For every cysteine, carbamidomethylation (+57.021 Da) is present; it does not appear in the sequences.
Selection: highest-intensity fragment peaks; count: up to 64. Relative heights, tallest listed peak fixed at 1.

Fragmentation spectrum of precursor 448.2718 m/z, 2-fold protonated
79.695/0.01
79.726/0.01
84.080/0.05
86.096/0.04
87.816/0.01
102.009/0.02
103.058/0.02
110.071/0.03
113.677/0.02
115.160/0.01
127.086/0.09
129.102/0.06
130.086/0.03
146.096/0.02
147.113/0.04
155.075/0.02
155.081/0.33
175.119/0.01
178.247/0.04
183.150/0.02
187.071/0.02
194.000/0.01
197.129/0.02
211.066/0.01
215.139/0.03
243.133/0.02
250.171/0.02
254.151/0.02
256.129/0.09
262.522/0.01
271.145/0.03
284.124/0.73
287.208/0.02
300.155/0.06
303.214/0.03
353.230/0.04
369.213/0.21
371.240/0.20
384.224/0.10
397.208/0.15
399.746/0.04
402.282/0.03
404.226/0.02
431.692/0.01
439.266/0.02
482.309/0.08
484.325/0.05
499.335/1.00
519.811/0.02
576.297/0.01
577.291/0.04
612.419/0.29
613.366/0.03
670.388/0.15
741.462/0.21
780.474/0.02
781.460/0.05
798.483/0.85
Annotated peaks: 147.11 is y1 +K, 303.21 is y2 +R, 402.28 is y3 +V, 499.34 is y4 +P, 250.17 is y4(2+), 612.42 is y5 +I, 741.46 is y6 +E, 798.48 is y7 +G, 399.75 is y7(2+), 155.08 is b2 +PG, 284.12 is b3 +E, 397.21 is b4 +I, 129.10 is y1-H2O, 130.09 is y1-NH3, 482.31 is y4-NH3, 780.47 is y7-H2O, 781.46 is y7-NH3, 127.09 is a2, 256.13 is a3, 369.21 is a4, 439.27 is parent-H2O(2+), 187.07 is int GE, 197.13 is int PV, 215.14 is int EI-CO, 243.13 is int EI, 300.16 is int GEI, 353.23 is int PVR, 84.08 is immonium K-NH3, 86.10 is immonium L/I
Putative IDs: {"PGEIPVRK": "99%"}
Modified residues: none
Chemical formula: C40H70N12O11
Calculated monoisotopic mass: 894.5287 Da
Precursor error: +0.4 ppm
Explained intensity: 83%
Observed mass: 894.529 Da
Order taken from the database: none

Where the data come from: Source organism: Prevotella intermedia ATCC 25611 = DSM 20706. Conditions of this sample: strain: ATCC 25611. Proteolytic enzyme: trypsin. Spectra were acquired on Orbitrap Fusion Lumos.